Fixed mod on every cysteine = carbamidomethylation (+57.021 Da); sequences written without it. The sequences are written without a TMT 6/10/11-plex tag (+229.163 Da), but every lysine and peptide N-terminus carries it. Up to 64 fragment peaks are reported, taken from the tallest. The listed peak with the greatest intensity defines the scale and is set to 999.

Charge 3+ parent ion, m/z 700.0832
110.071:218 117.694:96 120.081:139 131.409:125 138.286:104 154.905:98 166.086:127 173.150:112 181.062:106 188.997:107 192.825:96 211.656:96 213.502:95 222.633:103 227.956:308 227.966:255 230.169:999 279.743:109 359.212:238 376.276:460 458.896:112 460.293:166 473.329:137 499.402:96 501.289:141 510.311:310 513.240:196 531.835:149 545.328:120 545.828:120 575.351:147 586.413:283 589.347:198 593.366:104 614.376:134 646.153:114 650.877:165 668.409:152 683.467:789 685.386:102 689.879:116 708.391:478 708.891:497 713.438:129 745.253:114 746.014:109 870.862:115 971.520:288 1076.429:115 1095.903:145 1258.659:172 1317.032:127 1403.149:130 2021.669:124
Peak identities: 376.276 y1 | 586.413 y3 | 683.467 y4 | 501.289 b3 | 614.376 b4 | 713.438 b5 | 593.366 b7²⁺ | 650.877 b8²⁺ | 708.391 b9²⁺ | 230.169 intact tag | 708.891 b9²⁺ 13C
First choice: AAEIVKDDDPPIK
Reliability: 99%
Mods: only the fixed ones | Elemental formula: C86[13C]12H163N18[15N]3O28 | Theoretical neutral mass: 2097.2290 Da | Precursor error: -0.6 ppm | Share of listed intensity explained: 40% | Order taken from the database: A1-E3, K6-D7, P11-I12

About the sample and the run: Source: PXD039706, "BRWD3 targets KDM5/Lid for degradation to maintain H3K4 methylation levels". The sample was obtained from Drosophila melanogaster. The sample: material: embryos; time: 18-24 h after egg laying; extract: anti-HA immunoprecipitation; mixed conditions: BRWD3-HA IP and Oregon-R control IP, 3 replicates each. The peptides result from digestion with trypsin. The measurements used Orbitrap Fusion as the mass spectrometer and HCD for fragmentation.